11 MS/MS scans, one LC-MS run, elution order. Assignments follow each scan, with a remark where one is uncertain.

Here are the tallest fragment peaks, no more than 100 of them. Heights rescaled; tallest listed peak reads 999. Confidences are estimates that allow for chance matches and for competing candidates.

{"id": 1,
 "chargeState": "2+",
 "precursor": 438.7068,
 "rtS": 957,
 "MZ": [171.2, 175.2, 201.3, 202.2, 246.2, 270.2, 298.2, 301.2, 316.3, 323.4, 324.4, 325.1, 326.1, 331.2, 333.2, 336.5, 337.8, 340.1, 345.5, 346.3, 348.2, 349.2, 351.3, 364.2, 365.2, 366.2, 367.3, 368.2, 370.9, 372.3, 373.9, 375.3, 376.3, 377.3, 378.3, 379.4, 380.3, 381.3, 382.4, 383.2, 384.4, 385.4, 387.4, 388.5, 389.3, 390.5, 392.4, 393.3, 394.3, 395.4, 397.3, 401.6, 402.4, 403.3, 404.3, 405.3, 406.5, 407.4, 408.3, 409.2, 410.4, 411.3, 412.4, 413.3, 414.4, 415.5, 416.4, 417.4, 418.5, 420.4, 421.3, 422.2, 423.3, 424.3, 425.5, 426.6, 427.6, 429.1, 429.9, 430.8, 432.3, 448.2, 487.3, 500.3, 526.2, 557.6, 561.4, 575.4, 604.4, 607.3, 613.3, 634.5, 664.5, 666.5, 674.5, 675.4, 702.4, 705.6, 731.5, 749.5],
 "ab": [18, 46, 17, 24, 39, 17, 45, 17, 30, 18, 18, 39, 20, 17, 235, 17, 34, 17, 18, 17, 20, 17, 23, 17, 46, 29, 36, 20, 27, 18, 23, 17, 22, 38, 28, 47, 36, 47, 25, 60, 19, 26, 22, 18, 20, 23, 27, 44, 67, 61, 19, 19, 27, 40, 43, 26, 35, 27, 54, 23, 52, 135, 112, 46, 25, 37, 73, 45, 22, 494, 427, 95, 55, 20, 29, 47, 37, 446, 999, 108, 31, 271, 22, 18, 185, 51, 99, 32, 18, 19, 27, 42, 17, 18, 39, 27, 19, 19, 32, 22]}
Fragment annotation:
175.2,y1 +R
246.2,y2 +A
333.2,y3 +S
448.2,y4 +D
561.4,y5 +L
298.2,b3-H2O
411.3,b4-H2O
526.2,b5-H2O
613.3,b6-H2O
429.9,precursor-H2O 2+
Match: EGELDSAR
Confidence in the match: highly likely, 95%

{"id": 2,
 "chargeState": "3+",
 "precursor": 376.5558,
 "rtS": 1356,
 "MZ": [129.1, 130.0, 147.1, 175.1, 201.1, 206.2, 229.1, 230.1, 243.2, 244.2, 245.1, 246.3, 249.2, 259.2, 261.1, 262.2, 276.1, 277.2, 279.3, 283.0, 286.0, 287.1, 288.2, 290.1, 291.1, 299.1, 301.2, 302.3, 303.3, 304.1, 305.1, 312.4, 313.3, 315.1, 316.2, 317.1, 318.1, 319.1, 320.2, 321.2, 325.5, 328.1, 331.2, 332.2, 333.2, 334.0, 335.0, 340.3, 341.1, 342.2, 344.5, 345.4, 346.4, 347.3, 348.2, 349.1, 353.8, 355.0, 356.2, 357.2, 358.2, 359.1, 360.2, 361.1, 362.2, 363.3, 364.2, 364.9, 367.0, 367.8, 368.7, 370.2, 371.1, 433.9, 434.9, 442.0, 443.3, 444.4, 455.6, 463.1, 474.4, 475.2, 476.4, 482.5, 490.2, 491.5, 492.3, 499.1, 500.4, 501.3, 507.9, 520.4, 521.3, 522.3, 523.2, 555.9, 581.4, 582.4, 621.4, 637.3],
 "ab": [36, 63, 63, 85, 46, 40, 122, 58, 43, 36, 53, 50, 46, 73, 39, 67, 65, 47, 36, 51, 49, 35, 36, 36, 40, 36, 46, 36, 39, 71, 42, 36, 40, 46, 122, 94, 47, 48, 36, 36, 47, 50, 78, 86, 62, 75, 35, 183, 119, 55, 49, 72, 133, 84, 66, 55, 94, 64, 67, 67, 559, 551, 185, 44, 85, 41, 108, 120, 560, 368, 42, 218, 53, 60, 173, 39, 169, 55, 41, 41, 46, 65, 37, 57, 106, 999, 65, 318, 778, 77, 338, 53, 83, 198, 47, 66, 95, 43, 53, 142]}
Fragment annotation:
147.1,y1 +K
262.2,y2 +D
443.3,y7 2+
507.9,y8 2+ +E
243.2,b2 +IE
491.5,b8 2+
Match: IERPTRLDK
Confidence in the match: highly likely, 90%

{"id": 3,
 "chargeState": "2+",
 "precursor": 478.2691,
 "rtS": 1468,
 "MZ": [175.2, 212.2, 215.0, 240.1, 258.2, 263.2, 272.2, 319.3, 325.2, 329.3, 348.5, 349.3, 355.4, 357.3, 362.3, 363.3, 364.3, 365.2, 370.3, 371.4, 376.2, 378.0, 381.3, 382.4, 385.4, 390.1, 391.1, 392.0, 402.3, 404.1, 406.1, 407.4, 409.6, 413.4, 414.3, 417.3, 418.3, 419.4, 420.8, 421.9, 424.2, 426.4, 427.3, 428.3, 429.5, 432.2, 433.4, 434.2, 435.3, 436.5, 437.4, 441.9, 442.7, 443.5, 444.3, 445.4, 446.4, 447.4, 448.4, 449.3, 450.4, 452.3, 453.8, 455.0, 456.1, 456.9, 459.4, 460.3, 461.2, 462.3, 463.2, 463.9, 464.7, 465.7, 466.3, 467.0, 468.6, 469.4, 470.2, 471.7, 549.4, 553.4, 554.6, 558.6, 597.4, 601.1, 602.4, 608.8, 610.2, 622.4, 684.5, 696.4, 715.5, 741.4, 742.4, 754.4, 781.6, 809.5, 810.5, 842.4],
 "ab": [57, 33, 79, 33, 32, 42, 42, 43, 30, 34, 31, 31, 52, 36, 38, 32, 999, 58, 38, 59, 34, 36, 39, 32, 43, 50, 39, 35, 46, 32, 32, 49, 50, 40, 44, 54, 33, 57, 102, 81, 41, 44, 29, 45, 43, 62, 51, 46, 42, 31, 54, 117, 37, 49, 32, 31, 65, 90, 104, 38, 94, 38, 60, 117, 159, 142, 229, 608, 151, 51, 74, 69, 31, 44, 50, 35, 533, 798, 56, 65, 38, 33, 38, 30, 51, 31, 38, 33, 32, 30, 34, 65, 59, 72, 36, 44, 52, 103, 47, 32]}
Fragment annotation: none made
Match: unidentified

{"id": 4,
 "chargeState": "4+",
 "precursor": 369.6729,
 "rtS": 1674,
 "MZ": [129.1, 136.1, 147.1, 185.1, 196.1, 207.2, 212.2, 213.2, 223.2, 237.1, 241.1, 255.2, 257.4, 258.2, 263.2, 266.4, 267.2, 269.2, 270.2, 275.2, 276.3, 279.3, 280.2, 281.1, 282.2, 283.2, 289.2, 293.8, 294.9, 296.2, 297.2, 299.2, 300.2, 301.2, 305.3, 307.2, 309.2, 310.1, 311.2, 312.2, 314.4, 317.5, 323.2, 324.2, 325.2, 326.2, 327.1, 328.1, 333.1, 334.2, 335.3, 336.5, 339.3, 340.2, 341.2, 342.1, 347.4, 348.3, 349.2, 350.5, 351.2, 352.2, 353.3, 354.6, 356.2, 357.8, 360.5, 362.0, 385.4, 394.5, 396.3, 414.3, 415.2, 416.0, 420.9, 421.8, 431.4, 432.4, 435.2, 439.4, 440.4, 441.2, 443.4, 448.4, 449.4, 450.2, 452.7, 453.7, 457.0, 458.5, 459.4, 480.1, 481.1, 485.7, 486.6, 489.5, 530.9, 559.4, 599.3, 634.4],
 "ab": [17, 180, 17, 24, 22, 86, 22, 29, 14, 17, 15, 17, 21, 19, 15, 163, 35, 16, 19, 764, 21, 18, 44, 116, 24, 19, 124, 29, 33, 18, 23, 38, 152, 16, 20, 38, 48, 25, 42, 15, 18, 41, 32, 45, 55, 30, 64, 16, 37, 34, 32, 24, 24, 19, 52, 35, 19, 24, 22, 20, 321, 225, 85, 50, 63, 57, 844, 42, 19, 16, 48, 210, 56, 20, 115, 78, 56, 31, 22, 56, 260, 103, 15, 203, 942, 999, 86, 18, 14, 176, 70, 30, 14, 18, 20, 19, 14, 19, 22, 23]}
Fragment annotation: none made
Match: unidentified

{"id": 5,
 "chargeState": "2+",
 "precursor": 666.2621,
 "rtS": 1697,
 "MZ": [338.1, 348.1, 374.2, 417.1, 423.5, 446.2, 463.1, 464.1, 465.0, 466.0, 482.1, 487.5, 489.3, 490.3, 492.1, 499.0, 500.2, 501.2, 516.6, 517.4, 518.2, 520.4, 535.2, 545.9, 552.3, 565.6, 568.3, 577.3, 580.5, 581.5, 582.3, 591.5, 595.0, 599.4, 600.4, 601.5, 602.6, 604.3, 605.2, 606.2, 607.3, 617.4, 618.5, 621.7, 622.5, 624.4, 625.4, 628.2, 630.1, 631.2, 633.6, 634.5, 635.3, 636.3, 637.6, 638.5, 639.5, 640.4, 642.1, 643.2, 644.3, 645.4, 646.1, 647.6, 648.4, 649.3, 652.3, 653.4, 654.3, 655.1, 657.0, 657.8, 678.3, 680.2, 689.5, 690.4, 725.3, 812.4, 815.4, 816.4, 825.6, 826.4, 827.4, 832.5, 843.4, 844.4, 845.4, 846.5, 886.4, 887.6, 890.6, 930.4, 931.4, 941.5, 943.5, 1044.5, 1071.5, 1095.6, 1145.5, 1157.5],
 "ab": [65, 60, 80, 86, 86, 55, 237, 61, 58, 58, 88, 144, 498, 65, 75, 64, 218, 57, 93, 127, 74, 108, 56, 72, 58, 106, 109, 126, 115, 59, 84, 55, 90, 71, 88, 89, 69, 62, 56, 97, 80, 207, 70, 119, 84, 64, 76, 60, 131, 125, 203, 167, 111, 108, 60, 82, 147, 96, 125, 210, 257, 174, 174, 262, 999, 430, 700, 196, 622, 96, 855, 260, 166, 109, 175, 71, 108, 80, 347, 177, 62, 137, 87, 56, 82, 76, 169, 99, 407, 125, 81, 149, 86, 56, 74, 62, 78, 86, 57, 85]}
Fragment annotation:
489.3,y4
652.3,y5 +Y
815.4,y6 +Y
930.4,y7 +D
1044.5,y8 +N
580.5,y9 2+ +D
680.2,b6
843.4,b7 +Y
1157.5,b10 +DQA
499.0,b5-H2O
500.2,b5-NH3
657.0,precursor-H2O 2+
490.3,y4 13C
501.2,b5-NH3 13C
653.4,y5 13C
816.4,y6 13C
931.4,y7 13C
Match: GDDNDYYDQAR
Confidence in the match: almost certain, 99%

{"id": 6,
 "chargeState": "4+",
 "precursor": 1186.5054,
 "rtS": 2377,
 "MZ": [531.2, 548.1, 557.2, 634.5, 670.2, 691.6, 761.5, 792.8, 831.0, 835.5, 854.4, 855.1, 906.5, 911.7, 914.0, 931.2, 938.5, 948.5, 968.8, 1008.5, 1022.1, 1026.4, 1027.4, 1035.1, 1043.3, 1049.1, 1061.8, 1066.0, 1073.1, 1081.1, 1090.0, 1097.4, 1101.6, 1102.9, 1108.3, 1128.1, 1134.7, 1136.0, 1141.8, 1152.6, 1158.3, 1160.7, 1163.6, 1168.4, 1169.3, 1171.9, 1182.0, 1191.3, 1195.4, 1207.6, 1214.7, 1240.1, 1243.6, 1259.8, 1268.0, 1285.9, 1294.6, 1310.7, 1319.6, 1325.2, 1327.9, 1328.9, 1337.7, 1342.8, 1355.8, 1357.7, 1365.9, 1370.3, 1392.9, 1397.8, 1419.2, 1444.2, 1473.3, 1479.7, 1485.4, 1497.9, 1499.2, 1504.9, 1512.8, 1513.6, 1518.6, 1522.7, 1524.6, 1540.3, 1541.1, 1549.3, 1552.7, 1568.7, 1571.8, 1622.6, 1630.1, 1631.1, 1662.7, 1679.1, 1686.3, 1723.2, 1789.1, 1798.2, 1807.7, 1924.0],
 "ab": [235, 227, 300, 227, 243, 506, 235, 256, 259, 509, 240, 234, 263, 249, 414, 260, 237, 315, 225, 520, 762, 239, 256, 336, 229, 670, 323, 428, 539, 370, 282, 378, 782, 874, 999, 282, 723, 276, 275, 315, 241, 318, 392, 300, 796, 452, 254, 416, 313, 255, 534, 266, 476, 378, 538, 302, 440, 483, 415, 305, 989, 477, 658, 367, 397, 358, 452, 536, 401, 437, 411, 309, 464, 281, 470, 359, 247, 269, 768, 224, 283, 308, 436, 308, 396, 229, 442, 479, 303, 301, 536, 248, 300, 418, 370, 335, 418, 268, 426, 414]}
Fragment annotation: none made
Match: no peptide assigned

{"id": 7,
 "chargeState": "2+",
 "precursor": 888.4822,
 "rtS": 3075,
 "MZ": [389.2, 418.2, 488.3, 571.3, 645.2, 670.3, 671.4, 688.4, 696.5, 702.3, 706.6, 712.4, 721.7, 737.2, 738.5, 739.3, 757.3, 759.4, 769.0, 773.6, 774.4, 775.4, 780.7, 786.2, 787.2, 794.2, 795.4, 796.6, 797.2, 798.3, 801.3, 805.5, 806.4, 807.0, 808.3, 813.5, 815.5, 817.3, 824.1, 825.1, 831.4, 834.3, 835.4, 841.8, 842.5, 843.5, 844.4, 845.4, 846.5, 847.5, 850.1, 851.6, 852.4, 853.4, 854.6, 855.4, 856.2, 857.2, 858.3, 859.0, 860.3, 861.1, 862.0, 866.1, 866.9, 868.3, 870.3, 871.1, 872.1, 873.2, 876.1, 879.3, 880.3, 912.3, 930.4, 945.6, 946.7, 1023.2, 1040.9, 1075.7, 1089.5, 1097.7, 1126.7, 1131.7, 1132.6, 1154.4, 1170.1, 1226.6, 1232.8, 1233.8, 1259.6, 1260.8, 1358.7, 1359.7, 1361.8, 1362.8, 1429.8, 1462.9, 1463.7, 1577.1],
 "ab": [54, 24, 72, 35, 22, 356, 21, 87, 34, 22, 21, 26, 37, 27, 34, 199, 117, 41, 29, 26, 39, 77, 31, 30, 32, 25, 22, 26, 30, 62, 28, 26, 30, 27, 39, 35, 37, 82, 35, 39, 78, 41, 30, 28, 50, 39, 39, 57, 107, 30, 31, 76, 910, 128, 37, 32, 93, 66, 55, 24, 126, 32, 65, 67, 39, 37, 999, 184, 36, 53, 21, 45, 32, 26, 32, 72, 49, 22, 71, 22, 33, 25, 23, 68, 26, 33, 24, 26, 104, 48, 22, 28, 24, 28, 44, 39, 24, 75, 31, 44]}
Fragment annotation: none made
Match: no confident match

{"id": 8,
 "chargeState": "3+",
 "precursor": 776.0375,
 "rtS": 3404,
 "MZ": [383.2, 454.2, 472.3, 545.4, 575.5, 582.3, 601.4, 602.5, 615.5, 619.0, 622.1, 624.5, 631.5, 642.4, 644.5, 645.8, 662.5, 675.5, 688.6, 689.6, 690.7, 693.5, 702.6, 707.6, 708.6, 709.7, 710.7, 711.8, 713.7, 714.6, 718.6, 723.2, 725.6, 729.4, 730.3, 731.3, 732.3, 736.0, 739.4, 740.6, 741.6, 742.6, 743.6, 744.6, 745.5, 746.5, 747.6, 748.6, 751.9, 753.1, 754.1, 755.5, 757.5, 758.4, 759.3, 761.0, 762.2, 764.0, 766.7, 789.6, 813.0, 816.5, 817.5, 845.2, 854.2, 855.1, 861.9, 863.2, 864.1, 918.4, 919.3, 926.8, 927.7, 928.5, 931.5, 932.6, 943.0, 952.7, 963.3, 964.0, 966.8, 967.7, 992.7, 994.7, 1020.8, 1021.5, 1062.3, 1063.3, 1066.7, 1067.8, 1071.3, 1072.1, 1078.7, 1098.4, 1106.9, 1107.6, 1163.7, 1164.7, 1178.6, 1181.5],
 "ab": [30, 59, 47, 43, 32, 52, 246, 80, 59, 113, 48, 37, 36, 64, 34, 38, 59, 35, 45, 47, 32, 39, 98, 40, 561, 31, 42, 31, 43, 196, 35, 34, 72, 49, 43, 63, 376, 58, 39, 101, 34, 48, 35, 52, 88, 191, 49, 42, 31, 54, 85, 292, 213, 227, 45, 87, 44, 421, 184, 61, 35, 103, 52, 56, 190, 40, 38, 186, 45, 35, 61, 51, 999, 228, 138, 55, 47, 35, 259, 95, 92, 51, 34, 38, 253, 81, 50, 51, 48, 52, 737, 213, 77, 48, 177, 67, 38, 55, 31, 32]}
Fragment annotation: none made
Match: unidentified

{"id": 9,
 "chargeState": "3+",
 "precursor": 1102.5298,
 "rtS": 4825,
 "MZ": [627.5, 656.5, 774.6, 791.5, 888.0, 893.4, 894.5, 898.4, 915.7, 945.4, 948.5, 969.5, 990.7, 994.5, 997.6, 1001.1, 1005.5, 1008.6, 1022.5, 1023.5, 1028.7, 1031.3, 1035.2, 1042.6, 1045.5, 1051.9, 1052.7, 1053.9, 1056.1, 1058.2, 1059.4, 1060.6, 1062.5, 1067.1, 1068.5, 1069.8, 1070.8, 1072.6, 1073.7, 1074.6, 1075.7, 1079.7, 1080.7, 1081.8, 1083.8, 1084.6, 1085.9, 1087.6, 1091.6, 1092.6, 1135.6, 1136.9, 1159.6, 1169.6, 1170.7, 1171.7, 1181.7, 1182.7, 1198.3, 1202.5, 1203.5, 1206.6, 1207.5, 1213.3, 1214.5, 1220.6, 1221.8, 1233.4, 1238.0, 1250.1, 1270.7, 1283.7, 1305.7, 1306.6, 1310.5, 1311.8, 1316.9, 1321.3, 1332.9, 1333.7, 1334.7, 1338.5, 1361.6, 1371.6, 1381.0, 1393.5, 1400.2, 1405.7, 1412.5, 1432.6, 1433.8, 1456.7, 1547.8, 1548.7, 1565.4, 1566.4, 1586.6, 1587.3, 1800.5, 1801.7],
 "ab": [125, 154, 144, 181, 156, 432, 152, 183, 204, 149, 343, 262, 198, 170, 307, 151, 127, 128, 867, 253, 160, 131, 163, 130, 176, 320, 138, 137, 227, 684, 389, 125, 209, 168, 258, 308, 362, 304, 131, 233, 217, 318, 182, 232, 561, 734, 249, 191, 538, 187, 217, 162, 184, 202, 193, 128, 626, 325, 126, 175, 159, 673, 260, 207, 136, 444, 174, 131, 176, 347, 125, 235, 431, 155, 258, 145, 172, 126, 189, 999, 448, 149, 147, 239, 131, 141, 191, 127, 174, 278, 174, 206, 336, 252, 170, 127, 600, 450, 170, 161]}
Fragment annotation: none made
Match: unknown

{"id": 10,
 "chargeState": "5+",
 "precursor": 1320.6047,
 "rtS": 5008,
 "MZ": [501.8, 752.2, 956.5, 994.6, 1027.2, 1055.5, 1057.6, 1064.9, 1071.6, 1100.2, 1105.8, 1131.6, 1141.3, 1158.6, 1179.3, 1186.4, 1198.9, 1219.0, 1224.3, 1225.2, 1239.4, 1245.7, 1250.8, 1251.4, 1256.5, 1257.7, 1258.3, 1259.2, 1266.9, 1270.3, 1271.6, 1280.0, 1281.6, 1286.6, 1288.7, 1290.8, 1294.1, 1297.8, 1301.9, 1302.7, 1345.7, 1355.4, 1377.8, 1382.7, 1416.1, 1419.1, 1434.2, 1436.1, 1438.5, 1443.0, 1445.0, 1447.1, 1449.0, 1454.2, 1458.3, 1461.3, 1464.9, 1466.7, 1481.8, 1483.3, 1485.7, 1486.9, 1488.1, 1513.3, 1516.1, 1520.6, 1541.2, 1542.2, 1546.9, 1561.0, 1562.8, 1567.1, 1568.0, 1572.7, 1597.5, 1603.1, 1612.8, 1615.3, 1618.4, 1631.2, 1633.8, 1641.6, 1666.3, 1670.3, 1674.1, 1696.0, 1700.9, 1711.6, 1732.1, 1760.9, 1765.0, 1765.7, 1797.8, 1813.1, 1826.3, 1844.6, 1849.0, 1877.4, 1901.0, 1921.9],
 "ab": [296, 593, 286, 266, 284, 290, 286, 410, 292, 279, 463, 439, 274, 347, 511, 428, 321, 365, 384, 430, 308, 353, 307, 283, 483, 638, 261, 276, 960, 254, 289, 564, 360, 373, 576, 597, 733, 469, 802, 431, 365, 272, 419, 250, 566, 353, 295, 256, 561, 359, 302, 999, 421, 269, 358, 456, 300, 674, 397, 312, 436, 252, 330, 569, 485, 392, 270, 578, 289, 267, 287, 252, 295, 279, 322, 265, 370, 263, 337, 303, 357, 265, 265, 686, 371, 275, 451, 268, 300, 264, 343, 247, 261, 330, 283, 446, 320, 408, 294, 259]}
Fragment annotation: none made
Match: not identified

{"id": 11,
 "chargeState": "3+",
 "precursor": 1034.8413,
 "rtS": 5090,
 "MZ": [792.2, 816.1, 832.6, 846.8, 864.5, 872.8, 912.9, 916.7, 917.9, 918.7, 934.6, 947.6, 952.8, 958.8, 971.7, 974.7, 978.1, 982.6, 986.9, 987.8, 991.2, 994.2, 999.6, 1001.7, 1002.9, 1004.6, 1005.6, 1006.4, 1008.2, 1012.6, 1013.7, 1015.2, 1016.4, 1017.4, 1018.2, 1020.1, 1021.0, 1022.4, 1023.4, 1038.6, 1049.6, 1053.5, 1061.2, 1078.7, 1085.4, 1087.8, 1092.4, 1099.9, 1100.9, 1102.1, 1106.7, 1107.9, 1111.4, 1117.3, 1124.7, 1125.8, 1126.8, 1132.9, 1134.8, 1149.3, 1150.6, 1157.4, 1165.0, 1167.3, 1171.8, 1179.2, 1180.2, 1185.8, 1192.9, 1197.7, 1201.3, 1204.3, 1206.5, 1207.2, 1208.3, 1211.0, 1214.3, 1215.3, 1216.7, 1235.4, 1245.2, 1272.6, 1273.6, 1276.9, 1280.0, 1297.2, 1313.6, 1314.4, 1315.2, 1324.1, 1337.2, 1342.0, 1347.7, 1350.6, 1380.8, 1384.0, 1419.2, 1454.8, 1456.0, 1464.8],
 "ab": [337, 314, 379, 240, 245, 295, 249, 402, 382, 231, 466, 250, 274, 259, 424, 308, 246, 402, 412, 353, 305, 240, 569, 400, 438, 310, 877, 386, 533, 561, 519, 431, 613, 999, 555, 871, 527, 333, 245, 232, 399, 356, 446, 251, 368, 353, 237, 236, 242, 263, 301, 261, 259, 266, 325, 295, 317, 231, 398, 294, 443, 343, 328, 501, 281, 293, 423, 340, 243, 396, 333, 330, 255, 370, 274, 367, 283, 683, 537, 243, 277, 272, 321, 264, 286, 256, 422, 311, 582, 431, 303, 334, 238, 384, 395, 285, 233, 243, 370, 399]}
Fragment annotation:
934.6,y8
1005.6,y9 +A
1002.9,y19 2+
1038.6,y20 2+ +A
1273.6,y24 2+
1324.1,y25 2+ +T
1454.8,b14
792.2,b16 2+ +GA
1049.6,b21 2+
1350.6,b27 2+
1464.8,b29 2+ +VE
1006.4,y9 13C
Match: DLAGVTVEELANELGADLATDAPTDAFVER
Confidence in the match: about even, 55%

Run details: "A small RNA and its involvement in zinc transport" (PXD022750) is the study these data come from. The sample was taken from Haloferax volcanii. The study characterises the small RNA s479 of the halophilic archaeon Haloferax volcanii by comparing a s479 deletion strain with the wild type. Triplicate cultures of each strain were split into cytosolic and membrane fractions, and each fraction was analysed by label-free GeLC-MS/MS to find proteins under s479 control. The sample: strain: H66; genotype: wild type; material: cells; extract: cytosolic fraction; medium: Hv-Ca medium with uracil; time: exponential phase (OD650 0.6-0.74). The protein sample was treated with trypsin for digestion. Acquisition: CID on LTQ Orbitrap Velos. Fragments were measured at unit resolution, so match them within 0.5 m/z.